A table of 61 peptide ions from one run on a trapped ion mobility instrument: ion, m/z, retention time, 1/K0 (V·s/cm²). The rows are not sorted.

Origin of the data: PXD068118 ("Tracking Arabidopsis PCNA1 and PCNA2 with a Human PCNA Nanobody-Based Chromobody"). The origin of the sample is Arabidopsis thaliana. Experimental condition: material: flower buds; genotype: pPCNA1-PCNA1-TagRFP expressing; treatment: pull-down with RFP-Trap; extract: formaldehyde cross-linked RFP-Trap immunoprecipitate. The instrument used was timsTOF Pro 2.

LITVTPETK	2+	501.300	24.6	0.836
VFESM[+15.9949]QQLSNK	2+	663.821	15.7	0.939
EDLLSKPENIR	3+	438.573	25.4	0.796
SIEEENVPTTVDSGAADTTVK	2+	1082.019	30.2	1.194
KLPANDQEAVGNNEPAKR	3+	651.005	12.2	0.913
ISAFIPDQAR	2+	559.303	34.8	0.861
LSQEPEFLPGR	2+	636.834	37.2	0.917
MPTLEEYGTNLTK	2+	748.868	45.1	1.008
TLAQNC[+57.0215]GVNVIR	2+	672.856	26.8	0.962
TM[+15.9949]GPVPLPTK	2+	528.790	26.7	0.845
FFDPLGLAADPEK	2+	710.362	68.3	0.981
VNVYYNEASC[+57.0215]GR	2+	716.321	18.4	0.975
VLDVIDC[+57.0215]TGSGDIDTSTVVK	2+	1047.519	51.5	1.209
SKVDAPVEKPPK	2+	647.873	12.1	0.965
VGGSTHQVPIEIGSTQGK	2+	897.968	25.6	1.137
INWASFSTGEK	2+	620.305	45.0	0.917
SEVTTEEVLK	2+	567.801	23.1	0.850
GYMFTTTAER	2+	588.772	28.6	0.913
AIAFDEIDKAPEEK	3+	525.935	35.8	0.827
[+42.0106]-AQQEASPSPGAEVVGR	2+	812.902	23.8	1.077
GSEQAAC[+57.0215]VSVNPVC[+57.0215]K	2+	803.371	21.3	1.032
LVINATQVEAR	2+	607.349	31.3	0.921
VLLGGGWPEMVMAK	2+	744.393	70.1	1.054
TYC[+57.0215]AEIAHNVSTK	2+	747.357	17.4	1.029
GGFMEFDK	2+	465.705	36.7	0.804
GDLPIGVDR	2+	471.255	30.3	0.811
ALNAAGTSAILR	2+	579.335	33.5	0.900
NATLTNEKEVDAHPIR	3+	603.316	16.1	0.870
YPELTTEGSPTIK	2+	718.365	33.6	1.013
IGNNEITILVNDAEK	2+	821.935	58.1	1.099
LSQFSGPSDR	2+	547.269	16.4	0.855
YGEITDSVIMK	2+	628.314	39.5	0.920
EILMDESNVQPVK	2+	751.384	35.8	1.016
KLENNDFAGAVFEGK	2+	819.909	39.6	1.059
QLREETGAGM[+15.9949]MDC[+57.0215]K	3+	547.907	12.4	0.796
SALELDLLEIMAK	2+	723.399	77.7	1.016
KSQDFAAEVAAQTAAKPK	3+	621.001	25.5	0.931
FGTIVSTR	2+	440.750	23.4	0.788
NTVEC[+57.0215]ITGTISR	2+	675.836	31.6	0.952
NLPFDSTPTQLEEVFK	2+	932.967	72.0	1.126
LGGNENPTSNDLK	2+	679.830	15.4	0.944
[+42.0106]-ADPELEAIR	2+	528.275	40.7	0.869
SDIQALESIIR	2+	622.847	63.6	0.923
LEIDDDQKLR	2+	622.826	20.3	0.948
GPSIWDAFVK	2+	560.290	66.5	0.869
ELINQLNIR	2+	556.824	43.5	0.872
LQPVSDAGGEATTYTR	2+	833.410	21.9	1.064
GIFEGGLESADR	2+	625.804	37.2	0.924
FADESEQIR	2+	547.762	15.9	0.860
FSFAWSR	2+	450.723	49.1	0.798
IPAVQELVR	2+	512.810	43.1	0.848
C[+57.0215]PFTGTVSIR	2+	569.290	33.7	0.894
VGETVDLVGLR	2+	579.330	46.2	0.913
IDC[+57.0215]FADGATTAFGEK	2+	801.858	39.7	1.043
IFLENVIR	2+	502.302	56.1	0.873
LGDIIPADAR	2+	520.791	33.3	0.844
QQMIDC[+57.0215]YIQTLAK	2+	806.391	58.6	1.076
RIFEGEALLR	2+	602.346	39.4	0.933
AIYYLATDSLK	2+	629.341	47.0	0.980
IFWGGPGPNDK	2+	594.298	37.7	0.896
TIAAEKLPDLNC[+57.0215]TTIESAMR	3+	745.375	56.4	0.923